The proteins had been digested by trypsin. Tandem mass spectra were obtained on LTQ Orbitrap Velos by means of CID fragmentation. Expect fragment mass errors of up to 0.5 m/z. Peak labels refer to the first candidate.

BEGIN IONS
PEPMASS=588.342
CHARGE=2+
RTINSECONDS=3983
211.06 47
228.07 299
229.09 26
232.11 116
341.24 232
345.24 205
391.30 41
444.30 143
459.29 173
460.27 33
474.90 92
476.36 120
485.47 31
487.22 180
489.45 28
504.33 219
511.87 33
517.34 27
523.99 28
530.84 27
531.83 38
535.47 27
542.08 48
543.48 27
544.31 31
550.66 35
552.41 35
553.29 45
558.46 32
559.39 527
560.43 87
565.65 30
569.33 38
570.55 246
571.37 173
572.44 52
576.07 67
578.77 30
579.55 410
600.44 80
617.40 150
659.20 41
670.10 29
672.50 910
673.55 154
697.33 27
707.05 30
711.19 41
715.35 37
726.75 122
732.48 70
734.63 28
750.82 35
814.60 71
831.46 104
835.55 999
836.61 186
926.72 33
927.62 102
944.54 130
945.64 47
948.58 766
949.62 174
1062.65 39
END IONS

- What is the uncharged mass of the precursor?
  M = (m/z − 1.00728) × 2 = 1174.669 Da.

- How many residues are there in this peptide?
  The peptide is 10 residues long.

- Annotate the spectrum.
  232.11 (y2), 345.24 (y3), 444.30 (y4), 559.39 (y5), 672.50 (y6), 835.55 (y7), 948.58 (y8), 474.90 (y8^2), 1062.65 (y9), 531.83 (y9^2), 228.07 (b2), 341.24 (b3), 504.33 (b4), 617.40 (b5), 732.48 (b6), 831.46 (b7), 944.54 (b8), 211.06 (b2-17), 487.22 (b4-17), 600.44 (b5-17), 715.35 (b6-17), 927.62 (b8-17), 476.36 (a4), 579.55 (precursor-18^2), 560.43 (y5 M+1), 673.55 (y6 M+1), 836.61 (y7 M+1), 945.64 (b8 M+1), 949.62 (y8 M+1)

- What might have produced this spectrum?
  LNLYLDVLGR (0.99)

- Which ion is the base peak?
  For m/z 835.55, the assignment is y7: the last 7 residues (YLDVLGR), charge 1+.

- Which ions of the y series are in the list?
  y2, y3, y4, y5, y6, y7, y8 and y9.

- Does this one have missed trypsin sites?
  No site was missed.

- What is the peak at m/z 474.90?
  m/z 474.90 is identified as y8^2, representing the last 8 residues (LYLDVLGR), charge 2+.